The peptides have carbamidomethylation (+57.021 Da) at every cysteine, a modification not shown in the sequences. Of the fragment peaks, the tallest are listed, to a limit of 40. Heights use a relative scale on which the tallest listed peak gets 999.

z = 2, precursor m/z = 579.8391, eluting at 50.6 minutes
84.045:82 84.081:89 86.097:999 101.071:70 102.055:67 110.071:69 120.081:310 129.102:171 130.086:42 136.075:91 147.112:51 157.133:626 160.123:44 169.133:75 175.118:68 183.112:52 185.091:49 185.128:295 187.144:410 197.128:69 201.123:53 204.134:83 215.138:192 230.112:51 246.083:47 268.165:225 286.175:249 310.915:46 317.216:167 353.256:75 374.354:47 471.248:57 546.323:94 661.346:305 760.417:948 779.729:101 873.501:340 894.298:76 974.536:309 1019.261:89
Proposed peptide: ALTIVDTQLGK
P(correct): 99%
Modified residues: none | Monoisotopic mass: 1157.6656 Da | Cleavages seen: 8 of 10 | Protein match: Uncharacterized protein (GSPATT00025671001, A0ECB7) | Position in protein: 130-140 | Organism: Paramecium tetraurelia
Labelled peaks:
84.045 82 immonium Q-NH3
84.081 89 immonium K-NH3
86.097 999 immonium L/I
101.071 70 immonium Q
102.055 67 unassigned
110.071 69 unassigned
120.081 310 unassigned
129.102 171 y1-H2O
130.086 42 y1-NH3
136.075 91 unassigned
147.112 51 y1
157.133 626 a2
160.123 44 unassigned
169.133 75 unassigned
175.118 68 unassigned
183.112 52 unassigned
185.091 49 unassigned
185.128 295 b2
187.144 410 LT-CO internal
197.128 69 LT-H2O internal
201.123 53 unassigned
204.134 83 y2
215.138 192 LT internal
230.112 51 TQ internal
246.083 47 unassigned
268.165 225 b3-H2O
286.175 249 b3
310.915 46 unassigned
317.216 167 y3
353.256 75 unassigned
374.354 47 unassigned
471.248 57 unassigned
546.323 94 y5
661.346 305 y6
760.417 948 y7
779.729 101 unassigned
873.501 340 y8
894.298 76 unassigned
974.536 309 unassigned
1019.261 89 unassigned

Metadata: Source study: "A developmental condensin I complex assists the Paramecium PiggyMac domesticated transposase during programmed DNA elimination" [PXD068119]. The origin of the sample is Paramecium tetraurelia. Digested with trypsin. Acquisition was done on timsTOF Pro 2.